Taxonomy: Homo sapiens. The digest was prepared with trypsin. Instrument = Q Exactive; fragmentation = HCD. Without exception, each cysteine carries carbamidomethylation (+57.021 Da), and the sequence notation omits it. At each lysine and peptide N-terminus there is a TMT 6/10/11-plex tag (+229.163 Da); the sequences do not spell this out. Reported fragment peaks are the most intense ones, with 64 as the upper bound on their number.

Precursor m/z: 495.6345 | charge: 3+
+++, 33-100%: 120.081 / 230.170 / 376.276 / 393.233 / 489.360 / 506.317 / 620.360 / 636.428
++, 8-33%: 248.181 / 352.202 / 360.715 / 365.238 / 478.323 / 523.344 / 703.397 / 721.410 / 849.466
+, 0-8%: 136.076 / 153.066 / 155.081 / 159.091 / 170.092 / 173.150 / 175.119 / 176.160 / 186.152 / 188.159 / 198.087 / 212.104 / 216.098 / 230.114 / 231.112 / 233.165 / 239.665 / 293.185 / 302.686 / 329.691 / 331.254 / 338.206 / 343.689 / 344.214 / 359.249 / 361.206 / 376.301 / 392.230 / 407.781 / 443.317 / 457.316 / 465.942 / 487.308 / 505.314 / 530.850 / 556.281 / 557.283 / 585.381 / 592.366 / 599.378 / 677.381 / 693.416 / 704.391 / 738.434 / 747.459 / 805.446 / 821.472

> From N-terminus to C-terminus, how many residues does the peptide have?
The peptide is 8 residues long.

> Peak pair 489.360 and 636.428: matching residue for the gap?
gap=147.068; residue=phenylalanine (F); residue mass=147.068

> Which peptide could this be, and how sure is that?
{"YLNTQFIK": "99%"}

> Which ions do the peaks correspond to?
  376.28 y1
  489.36 y2
  636.43 y3
  393.23 b1
  506.32 b2
  620.36 b3
  721.41 b4
  849.47 b5
  359.25 y1-NH3
  747.46 y4-NH3
  703.40 b4-H2O
  365.24 a1
  478.32 a2
  592.37 a3
  693.42 a4
  821.47 a5
  198.09 int(NT-H2O)
  212.10 int(TQ-H2O)
  216.10 int(NT)
  230.11 int(TQ)
  120.08 immonium F
  136.08 immonium Y
  230.17 whole tag

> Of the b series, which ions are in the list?
b1, b2, b3, b4 and b5.

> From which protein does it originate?
Cullin-2 (CUL2, Q13617), residues 107 to 114.

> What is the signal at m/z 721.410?
Peak at m/z 721.410, assigned b4: the first 4 residues (YLNT), charge 1+.